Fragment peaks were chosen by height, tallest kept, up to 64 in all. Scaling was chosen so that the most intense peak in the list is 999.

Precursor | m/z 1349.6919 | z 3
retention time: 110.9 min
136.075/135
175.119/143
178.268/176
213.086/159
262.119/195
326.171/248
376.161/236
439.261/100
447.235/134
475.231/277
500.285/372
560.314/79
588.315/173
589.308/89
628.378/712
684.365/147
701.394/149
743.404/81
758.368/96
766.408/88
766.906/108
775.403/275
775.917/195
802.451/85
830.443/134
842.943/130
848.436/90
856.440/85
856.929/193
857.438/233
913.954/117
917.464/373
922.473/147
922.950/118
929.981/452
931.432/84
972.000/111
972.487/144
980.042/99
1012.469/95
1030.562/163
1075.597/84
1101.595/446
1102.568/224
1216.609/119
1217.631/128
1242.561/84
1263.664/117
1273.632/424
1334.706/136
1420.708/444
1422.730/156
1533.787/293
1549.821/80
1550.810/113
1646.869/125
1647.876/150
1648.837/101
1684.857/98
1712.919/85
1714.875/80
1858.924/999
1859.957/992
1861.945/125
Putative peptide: FNNVLLTADKFASAGYMVFVPDILFGDAISSDKPIDR, high
Calculated monoisotopic mass: 4046.0499 Da
Share of listed intensity explained: 73%
Cleavages seen: 26 of 36
Peak assignments: 136.075: immonium Y, 175.119: y1, 213.086: internal-PD, 262.119: b2, 326.171: internal-PDI, 376.161: b3, 447.235: a4, 475.231: b4, 500.285: y4, 588.315: b5, 628.378: y5, 684.365: b6-NH3, 701.394: b6, 743.404: y6, 766.408: b15-H2O²⁺, 766.906: b15-H2O²⁺ 13C, 775.403: b15²⁺, 802.451: b7, 830.443: y7, 848.436: b16-NH3²⁺, 856.440: b8-NH3, 856.929: b16²⁺, 857.438: b16²⁺ 13C, 913.954: b17-NH3²⁺, 917.464: y8, 922.473: b17²⁺, 929.981: y17²⁺, 972.000: b18²⁺, 1030.562: y9, 1101.595: y10, 1102.568: y20²⁺, 1216.609: y11, 1263.664: b11, 1273.632: y12, 1334.706: b12, 1420.708: y13, 1533.787: y14, 1549.821: b15, 1646.869: y15, 1647.876: y15 13C, 1858.924: y17

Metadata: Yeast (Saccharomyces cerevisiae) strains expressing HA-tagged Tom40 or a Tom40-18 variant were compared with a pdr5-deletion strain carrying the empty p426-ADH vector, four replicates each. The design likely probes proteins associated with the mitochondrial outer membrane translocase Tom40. Experimental condition: organism: Saccharomyces cerevisiae. Proteolytic enzyme: trypsin. Method used for fragmentation: HCD.